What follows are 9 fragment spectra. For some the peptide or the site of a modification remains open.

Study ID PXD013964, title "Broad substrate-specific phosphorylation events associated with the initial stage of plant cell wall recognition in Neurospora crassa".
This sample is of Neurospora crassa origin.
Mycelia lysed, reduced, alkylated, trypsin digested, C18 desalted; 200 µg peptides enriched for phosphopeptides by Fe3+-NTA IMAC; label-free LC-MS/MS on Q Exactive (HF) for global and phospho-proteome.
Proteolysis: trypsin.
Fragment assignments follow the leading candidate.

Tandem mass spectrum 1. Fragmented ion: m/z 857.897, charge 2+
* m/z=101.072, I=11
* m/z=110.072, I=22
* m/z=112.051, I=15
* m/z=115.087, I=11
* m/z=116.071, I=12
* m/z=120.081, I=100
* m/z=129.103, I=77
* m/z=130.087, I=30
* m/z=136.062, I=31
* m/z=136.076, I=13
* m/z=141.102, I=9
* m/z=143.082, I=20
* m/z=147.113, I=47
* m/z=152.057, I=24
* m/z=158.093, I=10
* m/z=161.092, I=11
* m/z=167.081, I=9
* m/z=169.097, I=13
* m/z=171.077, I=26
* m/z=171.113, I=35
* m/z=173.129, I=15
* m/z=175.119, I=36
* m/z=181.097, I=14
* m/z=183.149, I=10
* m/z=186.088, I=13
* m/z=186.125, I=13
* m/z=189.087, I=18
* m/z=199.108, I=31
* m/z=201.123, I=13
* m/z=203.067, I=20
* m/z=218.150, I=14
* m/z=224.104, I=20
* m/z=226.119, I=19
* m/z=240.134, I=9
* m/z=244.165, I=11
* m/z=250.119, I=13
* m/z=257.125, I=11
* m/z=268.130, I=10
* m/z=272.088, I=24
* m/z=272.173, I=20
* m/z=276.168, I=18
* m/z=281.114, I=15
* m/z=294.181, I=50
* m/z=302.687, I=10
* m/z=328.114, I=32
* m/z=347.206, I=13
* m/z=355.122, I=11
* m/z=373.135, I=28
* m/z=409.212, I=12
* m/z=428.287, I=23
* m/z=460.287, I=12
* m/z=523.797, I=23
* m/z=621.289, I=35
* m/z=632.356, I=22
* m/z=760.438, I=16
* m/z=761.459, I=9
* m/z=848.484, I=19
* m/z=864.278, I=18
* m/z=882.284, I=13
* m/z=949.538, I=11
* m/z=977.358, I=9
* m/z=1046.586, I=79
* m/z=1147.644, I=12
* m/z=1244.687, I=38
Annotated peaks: 175.119 [y1+], 276.168 [y2+], 347.206 [y3+], 460.287 [y4+], 761.459 [y7+], 848.484 [y8+], 949.538 [y9+], 1046.586 [y10+], 523.797 [y10++], 1147.644 [y11+], 1244.687 [y12+], 203.067 [b2+], 158.093 [y1-NH3+], 272.088 [b3-H2O+], 373.135 [b4-H3PO4+]
Sequence: SDST[Phospho]PTPTSSTLLATR
Certainty: 50%
Other candidates: SDS[Phospho]TPTPTSSTLLATR, 45%
Localization is not certain.

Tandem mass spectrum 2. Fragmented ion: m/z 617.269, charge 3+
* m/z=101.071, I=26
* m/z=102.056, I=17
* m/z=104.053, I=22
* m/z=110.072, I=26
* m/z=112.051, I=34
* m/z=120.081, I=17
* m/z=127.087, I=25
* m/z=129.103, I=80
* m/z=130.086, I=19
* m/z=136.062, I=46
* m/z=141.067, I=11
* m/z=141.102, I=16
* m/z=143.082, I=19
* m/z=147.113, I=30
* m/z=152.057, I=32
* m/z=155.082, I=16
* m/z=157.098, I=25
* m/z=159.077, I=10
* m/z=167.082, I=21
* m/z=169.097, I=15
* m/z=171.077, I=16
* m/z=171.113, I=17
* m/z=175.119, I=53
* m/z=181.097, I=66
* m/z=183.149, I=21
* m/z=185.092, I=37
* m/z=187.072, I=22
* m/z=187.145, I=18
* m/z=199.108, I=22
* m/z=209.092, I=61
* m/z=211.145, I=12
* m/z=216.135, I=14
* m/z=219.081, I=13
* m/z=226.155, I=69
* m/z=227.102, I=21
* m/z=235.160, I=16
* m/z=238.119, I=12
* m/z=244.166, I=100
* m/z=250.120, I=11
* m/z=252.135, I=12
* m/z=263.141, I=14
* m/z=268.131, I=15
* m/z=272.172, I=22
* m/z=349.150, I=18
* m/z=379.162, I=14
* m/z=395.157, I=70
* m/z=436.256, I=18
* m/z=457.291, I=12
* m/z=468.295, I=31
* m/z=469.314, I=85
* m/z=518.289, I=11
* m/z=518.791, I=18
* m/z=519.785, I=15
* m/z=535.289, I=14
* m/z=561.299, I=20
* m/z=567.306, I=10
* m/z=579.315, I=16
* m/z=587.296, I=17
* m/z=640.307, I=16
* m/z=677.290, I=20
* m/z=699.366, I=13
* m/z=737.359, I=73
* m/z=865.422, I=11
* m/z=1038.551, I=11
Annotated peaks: 147.113 [y1+], 244.166 [y2+], 469.314 [y4+], 235.160 [y4++], 699.366 [y6+], 1038.551 [y9+], 519.785 [y9++], 227.102 [b2+], 129.103 [y1-H2O+], 130.086 [y1-NH3+], 226.155 [y2-H2O+], 567.306 [y5-NH3+], 561.299 [y10-H3PO4++], 209.092 [b2-H2O+], 395.157 [b4-H2O+], 102.056 [a1+], 199.108 [a2+], 104.053 [imm. M]
Sequence: EPADMST[Phospho]PELDDPKPK
Certainty: 85%
Other candidates: EPADMS[Phospho]TPELDDPKPK, 5%
Localization is not certain.
Modifications: phosphorylation on T7
Calculated mass: 1848.7853 Da

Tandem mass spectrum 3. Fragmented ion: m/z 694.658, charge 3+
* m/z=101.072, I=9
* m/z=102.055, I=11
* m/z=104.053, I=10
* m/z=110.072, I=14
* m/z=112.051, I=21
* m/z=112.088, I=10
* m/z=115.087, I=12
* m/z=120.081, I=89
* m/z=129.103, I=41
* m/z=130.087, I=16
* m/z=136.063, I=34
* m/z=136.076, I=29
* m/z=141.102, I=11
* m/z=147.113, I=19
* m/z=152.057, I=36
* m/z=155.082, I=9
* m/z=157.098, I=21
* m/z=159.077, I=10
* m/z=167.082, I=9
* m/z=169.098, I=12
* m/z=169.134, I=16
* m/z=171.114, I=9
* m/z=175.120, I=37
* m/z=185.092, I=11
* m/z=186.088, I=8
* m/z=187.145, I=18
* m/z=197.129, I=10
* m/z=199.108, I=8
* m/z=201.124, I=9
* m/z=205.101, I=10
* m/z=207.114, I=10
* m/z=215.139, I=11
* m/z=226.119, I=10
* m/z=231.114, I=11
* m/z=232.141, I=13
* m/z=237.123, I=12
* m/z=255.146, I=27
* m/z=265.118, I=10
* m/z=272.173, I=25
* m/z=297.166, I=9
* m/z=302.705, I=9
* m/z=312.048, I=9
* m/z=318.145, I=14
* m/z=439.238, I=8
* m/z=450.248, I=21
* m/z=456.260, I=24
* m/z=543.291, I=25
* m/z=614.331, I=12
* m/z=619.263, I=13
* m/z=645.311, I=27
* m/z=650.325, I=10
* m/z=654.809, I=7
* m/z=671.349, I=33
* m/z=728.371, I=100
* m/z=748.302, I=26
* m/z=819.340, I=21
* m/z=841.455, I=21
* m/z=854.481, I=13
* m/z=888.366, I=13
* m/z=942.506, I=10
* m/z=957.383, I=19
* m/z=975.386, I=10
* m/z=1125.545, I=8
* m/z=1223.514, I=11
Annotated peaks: 175.120 [y1+], 272.173 [y2+], 456.260 [y4+], 543.291 [y5+], 614.331 [y6+], 671.349 [y7+], 728.371 [y8+], 841.455 [y9+], 942.506 [y10+], 619.263 [b5+], 748.302 [b6+], 819.340 [b7+], 255.146 [y2-NH3+], 450.248 [b4-H3PO4+], 650.325 [b6-H3PO4+], 888.366 [b8-H2O+], 1223.514 [b11-H2O+], 157.098 [int. SP-CO], 159.077 [int. AS], 167.082 [int. SP-H2O], 171.114 [int. LG], 185.092 [int. SP], 186.088 [int. GGA], 187.145 [int. TL-CO], 197.129 [int. TL-H2O], 215.139 [int. TL], 101.072 [imm. Q], 102.055 [imm. E], 112.088 [imm. R-NH3], 120.081 [imm. F]
Sequence: [Gln->pyro-Glu]-QRS[Phospho]IAEASSFTLGGASPSPR
Certainty: 99%
Other candidates: none
Modifications: cyclisation to pyroglutamate on the N-terminus and phosphorylation on S3
Calculated mass: 2080.9579 Da

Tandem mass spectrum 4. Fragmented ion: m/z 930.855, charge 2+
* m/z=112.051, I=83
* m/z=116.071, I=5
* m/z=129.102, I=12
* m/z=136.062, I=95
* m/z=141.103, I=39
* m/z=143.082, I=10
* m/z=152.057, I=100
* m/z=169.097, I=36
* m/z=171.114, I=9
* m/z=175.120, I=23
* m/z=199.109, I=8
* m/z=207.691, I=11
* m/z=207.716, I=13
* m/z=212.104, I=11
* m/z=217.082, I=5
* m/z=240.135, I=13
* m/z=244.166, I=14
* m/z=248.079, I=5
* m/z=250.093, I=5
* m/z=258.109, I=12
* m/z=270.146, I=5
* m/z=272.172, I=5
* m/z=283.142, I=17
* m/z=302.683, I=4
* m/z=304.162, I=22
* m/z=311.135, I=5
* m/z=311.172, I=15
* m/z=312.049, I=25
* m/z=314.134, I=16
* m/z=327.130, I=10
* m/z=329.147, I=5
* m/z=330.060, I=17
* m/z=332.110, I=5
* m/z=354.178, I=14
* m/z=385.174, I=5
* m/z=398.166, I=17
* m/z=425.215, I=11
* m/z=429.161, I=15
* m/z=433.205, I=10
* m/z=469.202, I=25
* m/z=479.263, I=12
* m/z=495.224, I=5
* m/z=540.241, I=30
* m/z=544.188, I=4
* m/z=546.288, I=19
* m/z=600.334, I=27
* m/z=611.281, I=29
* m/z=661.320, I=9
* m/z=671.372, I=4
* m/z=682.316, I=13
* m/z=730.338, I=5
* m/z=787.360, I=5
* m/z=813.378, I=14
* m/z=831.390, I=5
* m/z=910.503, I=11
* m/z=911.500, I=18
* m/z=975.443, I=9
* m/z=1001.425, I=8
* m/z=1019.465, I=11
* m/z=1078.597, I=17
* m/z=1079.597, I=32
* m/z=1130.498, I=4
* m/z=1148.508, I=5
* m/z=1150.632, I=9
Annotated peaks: 175.120 [y1+], 304.162 [y2+], 433.205 [y3+], 546.288 [y4+], 661.320 [y5+], 169.097 [b2+], 270.146 [b3+], 385.174 [b4+], 730.338 [y6-H3PO4+], 831.390 [y7-H3PO4+], 1019.465 [y9-H3PO4+], 1148.508 [y10-H3PO4+], 141.103 [a2+]
Sequence: APTDDDESTTS[Phospho]DIEER
Certainty: 80%
Other candidates: APTDDDESTT[Phospho]SDIEER, 10%; APTDDDES[Phospho]TTSDIEER, 5%
Localization is not certain.

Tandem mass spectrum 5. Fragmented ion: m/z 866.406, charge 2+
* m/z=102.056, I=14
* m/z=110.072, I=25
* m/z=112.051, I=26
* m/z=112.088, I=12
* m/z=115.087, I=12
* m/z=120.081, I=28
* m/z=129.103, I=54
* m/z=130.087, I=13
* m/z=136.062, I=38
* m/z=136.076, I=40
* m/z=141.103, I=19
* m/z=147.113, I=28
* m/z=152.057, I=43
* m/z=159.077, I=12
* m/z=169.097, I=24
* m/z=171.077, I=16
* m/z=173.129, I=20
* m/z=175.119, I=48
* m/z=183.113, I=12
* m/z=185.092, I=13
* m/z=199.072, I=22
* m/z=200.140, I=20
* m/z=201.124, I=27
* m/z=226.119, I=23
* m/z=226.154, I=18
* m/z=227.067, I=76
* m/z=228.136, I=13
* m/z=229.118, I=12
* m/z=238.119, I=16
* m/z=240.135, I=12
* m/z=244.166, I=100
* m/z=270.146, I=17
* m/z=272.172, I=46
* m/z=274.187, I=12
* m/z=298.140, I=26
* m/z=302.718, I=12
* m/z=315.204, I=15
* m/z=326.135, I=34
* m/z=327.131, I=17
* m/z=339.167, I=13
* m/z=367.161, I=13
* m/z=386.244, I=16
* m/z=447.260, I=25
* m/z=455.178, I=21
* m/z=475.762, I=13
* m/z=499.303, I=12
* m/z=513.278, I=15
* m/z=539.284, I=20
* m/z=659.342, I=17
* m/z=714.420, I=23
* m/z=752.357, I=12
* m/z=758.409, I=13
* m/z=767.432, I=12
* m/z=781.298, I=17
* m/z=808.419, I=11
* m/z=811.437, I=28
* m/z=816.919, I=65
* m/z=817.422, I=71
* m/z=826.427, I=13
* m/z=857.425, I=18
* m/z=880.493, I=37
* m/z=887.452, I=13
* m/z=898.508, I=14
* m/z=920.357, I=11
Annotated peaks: 147.113 [y1+], 447.260 [y4+], 714.420 [y7+], 898.508 [y9+], 129.103 [y1-H2O+], 130.087 [y1-NH3+], 200.140 [y2-H2O+], 201.124 [y2-NH3+], 880.493 [y9-H2O+], 183.113 [b2-H3PO4+], 270.146 [b3-H3PO4+], 817.422 [p-H3PO4++]
Sequence: S[Phospho]LSTS[Phospho]VVPSPAVTQAK
Certainty: 25%
Other candidates: S[Phospho]LSTSVVPS[Phospho]PAVTQAK, 15%; SLS[Phospho]TS[Phospho]VVPSPAVTQAK, 15%; S[Phospho]LST[Phospho]SVVPSPAVTQAK, 10%
Localization is not certain.

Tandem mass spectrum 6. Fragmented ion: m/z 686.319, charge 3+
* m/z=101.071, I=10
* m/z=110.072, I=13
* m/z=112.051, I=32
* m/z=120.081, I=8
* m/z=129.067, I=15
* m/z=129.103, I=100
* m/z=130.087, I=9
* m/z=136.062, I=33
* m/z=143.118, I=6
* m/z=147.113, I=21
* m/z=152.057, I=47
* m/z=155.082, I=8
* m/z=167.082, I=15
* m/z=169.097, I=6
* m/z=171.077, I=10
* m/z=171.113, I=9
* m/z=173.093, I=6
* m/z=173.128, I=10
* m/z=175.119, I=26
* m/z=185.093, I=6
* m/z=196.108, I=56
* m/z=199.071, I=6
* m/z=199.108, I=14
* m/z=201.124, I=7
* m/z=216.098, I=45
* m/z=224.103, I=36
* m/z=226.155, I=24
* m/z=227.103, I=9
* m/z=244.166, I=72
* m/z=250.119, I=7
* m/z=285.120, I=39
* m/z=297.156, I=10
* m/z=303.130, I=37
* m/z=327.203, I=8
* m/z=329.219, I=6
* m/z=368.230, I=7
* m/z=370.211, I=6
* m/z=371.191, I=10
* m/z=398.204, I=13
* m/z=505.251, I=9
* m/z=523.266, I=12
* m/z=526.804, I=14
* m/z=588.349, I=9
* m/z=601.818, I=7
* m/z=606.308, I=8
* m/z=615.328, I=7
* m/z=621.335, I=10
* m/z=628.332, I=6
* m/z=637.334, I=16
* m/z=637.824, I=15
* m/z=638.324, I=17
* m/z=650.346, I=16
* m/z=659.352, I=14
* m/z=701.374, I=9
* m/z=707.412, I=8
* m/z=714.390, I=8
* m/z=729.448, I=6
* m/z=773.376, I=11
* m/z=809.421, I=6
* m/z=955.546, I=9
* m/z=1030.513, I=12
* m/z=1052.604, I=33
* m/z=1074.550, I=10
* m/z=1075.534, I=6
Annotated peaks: 147.113 [y1+], 244.166 [y2+], 216.098 [b2+], 303.130 [b3+], 129.103 [y1-H2O+], 130.087 [y1-NH3+], 226.155 [y2-H2O+], 327.203 [y3-H3PO4+], 1075.534 [y10-H3PO4+], 199.071 [b2-NH3+], 285.120 [b3-H2O+], 398.204 [b4-H2O+], 329.219 [int. SIK]
Sequence: TNSIKPENGGTS[Phospho]RPIT[Phospho]PK
Certainty: 50%
Other candidates: TNSIKPENGGT[Phospho]SRPIT[Phospho]PK, 30%; TNSIKPENGGT[Phospho]S[Phospho]RPITPK, 5%
Localization is not certain.

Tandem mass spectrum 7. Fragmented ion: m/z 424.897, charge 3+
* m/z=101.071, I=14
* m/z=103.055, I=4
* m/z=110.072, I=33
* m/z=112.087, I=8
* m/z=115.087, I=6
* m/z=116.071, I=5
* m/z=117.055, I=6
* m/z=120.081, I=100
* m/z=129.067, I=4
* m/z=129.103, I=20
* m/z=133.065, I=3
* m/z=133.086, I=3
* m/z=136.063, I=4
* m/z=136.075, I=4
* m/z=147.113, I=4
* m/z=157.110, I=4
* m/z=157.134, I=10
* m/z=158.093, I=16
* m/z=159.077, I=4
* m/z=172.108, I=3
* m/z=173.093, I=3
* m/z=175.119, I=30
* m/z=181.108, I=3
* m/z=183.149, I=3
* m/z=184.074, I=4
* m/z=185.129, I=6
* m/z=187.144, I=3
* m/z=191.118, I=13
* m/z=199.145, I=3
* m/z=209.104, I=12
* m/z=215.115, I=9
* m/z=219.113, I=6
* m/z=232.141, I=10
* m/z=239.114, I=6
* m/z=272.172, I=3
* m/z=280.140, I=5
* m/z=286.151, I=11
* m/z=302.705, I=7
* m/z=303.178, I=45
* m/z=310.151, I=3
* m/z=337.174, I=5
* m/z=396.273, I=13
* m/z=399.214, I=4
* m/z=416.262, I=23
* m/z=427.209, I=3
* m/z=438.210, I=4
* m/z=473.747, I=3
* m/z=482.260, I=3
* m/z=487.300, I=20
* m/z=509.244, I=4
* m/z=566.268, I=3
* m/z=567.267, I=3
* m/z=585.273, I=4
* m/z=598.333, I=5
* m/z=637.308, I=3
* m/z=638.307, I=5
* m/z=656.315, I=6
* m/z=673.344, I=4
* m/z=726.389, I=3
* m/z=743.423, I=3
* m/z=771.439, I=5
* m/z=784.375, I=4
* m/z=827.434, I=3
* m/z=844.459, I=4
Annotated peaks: 175.119 [y1+], 771.439 [y6+], 159.077 [b2+], 157.110 [y1-H2O+], 158.093 [y1-NH3+], 112.087 [imm. R-NH3]
Sequence: TGETLPEKELR
Certainty: 50%
Other candidates: REWLRNNAGR as its M+1 isotope, 5%
The fragments do not clearly separate these candidates.

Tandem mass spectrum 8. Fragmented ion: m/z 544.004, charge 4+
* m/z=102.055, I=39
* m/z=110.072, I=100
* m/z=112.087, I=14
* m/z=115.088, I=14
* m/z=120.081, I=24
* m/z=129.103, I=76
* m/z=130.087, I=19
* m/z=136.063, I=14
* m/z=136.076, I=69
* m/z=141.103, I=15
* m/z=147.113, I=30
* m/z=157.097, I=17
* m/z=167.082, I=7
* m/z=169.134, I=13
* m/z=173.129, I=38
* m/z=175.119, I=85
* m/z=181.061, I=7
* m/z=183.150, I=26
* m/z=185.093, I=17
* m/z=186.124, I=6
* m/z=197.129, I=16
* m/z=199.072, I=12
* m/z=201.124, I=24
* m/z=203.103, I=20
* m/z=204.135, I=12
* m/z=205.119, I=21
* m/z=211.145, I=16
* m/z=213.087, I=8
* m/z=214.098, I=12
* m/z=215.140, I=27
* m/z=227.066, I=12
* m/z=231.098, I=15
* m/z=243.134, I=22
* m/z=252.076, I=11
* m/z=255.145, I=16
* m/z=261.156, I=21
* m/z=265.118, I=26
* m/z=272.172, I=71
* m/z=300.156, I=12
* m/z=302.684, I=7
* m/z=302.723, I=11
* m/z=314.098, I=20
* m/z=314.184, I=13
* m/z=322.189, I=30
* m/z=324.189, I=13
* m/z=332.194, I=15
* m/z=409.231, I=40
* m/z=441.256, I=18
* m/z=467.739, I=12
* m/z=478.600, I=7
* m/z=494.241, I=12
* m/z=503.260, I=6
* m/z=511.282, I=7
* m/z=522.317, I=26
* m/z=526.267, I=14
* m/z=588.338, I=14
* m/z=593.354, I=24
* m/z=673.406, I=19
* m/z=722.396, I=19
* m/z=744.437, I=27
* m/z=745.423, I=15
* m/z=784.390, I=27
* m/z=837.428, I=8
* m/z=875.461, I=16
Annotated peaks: 175.119 [y1+], 272.172 [y2+], 409.231 [y3+], 205.119 [y3++], 522.317 [y4+], 593.354 [y5+], 722.396 [y6+], 837.428 [y7+], 227.066 [b2+], 255.145 [y2-NH3+], 503.260 [y9-H3PO4++], 745.423 [y13-H3PO4++], 199.072 [a2+], 322.189 [int. ALH], 102.055 [imm. E], 110.072 [imm. H], 112.087 [imm. R-NH3]
Sequence: [Gln->pyro-Glu]-QDTEETVRKS[Phospho]VDEALHPR
Certainty: 90%
Other candidates: [Gln->pyro-Glu]-QDTEET[Phospho]VRKSVDEALHPR, 5%
Localization is not certain.
Modifications: cyclisation to pyroglutamate on the N-terminus and phosphorylation on S10
Calculated mass: 2171.9848 Da

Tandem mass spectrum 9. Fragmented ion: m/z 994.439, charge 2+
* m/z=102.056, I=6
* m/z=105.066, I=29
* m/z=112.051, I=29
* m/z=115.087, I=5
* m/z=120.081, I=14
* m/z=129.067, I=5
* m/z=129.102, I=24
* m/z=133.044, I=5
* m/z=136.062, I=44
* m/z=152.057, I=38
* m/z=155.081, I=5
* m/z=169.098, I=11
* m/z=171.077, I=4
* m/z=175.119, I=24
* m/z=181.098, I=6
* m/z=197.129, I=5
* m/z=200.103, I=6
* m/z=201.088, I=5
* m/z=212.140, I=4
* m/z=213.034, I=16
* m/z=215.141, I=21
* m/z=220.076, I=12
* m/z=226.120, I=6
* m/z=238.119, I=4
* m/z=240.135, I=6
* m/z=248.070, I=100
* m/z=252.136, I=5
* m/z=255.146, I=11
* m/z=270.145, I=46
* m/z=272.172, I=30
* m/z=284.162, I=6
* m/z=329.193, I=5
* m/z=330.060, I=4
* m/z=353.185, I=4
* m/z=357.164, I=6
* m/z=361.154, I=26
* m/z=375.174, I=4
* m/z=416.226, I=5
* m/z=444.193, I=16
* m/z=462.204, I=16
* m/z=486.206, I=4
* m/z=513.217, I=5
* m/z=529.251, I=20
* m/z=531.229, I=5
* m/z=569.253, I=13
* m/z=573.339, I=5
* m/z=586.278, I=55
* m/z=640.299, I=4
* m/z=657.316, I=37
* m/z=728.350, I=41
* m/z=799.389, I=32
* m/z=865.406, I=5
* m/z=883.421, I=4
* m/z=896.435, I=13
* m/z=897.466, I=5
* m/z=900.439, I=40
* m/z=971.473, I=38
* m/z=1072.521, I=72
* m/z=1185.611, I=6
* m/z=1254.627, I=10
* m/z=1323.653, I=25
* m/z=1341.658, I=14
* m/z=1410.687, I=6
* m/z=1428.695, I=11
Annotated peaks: 175.119 [y1+], 272.172 [y2+], 529.251 [y4+], 586.278 [y5+], 657.316 [y6+], 728.350 [y7+], 799.389 [y8+], 900.439 [y9+], 971.473 [y10+], 1072.521 [y11+], 1185.611 [y12+], 248.070 [b2+], 361.154 [b3+], 462.204 [b4+], 255.146 [y2-NH3+], 569.253 [y5-NH3+], 1254.627 [y13-H3PO4+], 1341.658 [y14-H3PO4+], 1428.695 [y15-H3PO4+], 444.193 [b4-H2O+], 531.229 [b5-H2O+], 220.076 [a2+], 129.067 [int. AG], 155.081 [int. GP], 197.129 [int. LT-H2O], 200.103 [int. AAG], 215.141 [int. LT], 226.120 [int. AGP], 133.044 [imm. C(cam)]
Sequence: SC[Carbamidomethyl]LTSSS[Phospho]ITATAAAGPC[Carbamidomethyl]PR
Certainty: 80%
Other candidates: SC[Carbamidomethyl]LTSS[Phospho]SITATAAAGPC[Carbamidomethyl]PR, 20%
Localization is not certain.